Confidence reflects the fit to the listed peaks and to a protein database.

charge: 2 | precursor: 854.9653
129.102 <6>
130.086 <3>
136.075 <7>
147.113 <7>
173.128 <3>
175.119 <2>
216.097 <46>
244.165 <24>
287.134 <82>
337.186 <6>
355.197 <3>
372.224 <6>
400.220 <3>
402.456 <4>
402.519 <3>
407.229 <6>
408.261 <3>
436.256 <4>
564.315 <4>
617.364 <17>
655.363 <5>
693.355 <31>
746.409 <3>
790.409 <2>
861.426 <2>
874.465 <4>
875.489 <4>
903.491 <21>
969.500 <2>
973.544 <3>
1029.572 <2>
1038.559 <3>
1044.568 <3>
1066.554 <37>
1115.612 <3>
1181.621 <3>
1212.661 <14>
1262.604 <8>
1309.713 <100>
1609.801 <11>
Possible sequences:
  TNAIPPAAVQEPIYPK: 0.99
Mods: none; Molecular formula: C79H125N19O23; Backbone bonds with an ion: 12 of 15; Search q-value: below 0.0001; Measured neutral mass: 1707.916 Da; Residues whose order the peaks leave open: T1-N2, A8-V9, P12-I13
Ion assignments: y1 +K at 147.113, y2 +P at 244.165, y3 +Y at 407.229, y5 +PI at 617.364, y6 +E at 746.409, y7 +Q at 874.465, y9 +AV at 1044.568, y10 +A at 1115.612, y11 +P at 1212.661, y12 +P at 1309.713, y12++ at 655.363, b2 +TN at 216.097, b3 +A at 287.134, b4 +I at 400.220, y1-H2O at 129.102, y1-NH3 at 130.086, a4 at 372.224, int. PPAA at 337.186, int. PPAAV at 436.256, int. PPAAVQ at 564.315, Y immonium at 136.075

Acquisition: Species sampled: Schistosoma mansoni. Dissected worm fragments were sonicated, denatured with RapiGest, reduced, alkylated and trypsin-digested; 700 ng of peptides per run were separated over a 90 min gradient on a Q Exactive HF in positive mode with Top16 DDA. Conditions of this sample: material: esophageal fragment of adult worm; time: adult, 45 days after mouse infection. The digesting enzyme was trypsin. Spectrometer: Q Exactive HF.